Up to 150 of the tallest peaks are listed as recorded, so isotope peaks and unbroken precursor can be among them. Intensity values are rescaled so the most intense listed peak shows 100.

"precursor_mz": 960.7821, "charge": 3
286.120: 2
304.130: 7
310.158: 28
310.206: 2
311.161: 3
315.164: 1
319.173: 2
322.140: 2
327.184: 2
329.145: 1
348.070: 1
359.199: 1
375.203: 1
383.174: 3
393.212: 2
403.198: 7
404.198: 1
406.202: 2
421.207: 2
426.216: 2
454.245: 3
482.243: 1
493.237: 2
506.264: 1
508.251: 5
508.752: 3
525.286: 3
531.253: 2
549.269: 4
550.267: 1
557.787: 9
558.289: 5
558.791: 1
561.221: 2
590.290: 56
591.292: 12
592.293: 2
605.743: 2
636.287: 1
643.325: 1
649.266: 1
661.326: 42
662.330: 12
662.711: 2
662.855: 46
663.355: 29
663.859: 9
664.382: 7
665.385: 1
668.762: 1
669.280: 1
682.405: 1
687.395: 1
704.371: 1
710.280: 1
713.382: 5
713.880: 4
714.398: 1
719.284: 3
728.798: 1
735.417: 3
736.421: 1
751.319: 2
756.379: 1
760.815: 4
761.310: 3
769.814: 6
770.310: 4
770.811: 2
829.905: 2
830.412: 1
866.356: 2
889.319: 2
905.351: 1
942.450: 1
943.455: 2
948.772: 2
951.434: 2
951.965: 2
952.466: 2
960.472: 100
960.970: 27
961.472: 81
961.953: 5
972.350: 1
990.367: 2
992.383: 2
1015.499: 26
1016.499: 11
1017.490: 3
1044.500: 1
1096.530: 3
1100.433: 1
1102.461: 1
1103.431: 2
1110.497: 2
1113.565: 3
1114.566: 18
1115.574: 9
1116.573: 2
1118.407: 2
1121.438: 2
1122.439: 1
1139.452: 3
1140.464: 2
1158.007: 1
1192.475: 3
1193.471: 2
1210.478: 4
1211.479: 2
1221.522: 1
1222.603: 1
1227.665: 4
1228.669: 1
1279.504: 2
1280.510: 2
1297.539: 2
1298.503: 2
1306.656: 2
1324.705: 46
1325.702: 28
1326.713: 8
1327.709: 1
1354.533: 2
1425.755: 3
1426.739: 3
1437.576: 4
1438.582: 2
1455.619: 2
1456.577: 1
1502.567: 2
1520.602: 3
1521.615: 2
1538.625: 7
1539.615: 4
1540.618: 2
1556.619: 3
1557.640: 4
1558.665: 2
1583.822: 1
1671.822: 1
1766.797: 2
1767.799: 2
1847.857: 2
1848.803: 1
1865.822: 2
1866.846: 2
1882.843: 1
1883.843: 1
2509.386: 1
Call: FSSVQSDDGSEASGTTPIVK(+226.08)APSSSGR
How sure: 0.90
Runners-up: none found
Modifications: biotinylation on K20
Molecular formula: C119H190N34O47S
Error: +0.0 ppm
Explained intensity: 58%
Bond coverage: 20 of 26
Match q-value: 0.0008
From protein: Glycosyltransferase subfamily 4-like N-terminal domain-containing protein (Q6RW50)
Precursor neutral mass: 2879.324 Da
Annotation: 590.290 = y6 | 1324.705 = y11 | 662.855 = y11 2+ | 661.326 = y7 | 663.355 = y11 2+ isotope | 1325.702 = y11 isotope | 1015.499 = y8 | 1114.566 = y9 | 591.292 = y6 isotope | 662.330 = y7 isotope | 1016.499 = y8 isotope | 1115.574 = y9 isotope | 663.859 = y11 2+ 2nd isotope | 557.787 = y9 2+ | 1326.713 = y11 2nd isotope | 664.382 = internal-PIVK(+226.08) | 1538.625 = b16-H2O | 304.130 = b3-H2O | 403.198 = b4-H2O | 508.251 = y8 2+ | 713.382 = y12 2+ | 558.289 = y9 2+ isotope | 549.269 = b5 | 1210.478 = b12 | 1227.665 = y10 | 713.880 = y12 2+ isotope | 1437.576 = b15-H2O | 1425.755 = y12 | 1139.452 = b11 | 508.752 = y8 2+ isotope | 1556.619 = b16 | 525.286 = internal-VK(+226.08)A | 454.245 = internal-VK(+226.08) | 1192.475 = b12-H2O | 1297.539 = b13 | 866.356 = b8 | 393.212 = a4 | 426.216 = internal-K(+226.08)A | 1865.822 = b19 | 406.202 = y4 | 421.207 = b4 | 322.140 = b3 | 751.319 = b7 | 1211.479 = b12 isotope | 531.253 = b5-H2O | 1847.857 = b19-H2O | 1121.438 = b11-H2O | 992.383 = b10-H2O | 1438.582 = b15-H2O isotope | 1116.573 = y9 2nd isotope | 1193.471 = b12-H2O isotope | 319.173 = y3 | 1140.464 = b11 isotope | 1767.799 = b18 isotope | 1279.504 = b13-H2O | 493.237 = y5 | 1280.510 = b13-H2O isotope | 1354.533 = b14 | 1766.797 = b18 | 592.293 = y6 2nd isotope | 1110.497 = b20 2+ | 315.164 = internal-SVQ | 558.791 = y9 2+ 2nd isotope | 665.385 = internal-PIVK(+226.08) isotope | 1327.709 = y11 3rd isotope | 905.351 = b9-H2O | 1158.007 = y22-NH3 2+ | 550.267 = b5 isotope | 1122.439 = b11-H2O isotope | 404.198 = b4-H2O isotope | 1583.822 = y14 | 636.287 = b6 | 643.325 = y7-H2O | 1848.803 = b19-NH3 | 1228.669 = y10 isotope | 704.371 = y12-H2O 2+

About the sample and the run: The sample was obtained from Myxococcus xanthus. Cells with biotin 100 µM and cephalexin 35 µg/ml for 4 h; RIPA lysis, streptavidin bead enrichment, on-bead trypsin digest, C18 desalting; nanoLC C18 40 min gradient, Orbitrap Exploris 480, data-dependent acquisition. The sample: material: cells; treatment: biotin 100 µM and cephalexin 35 µg/ml; time: 4 h; medium: 1% CTT liquid medium; extract: streptavidin enrichment of biotinylated proteins, on-bead tryptic digest. Enzyme used for proteolysis: trypsin. MS instrument: Orbitrap Exploris 480 | fragmentation: HCD.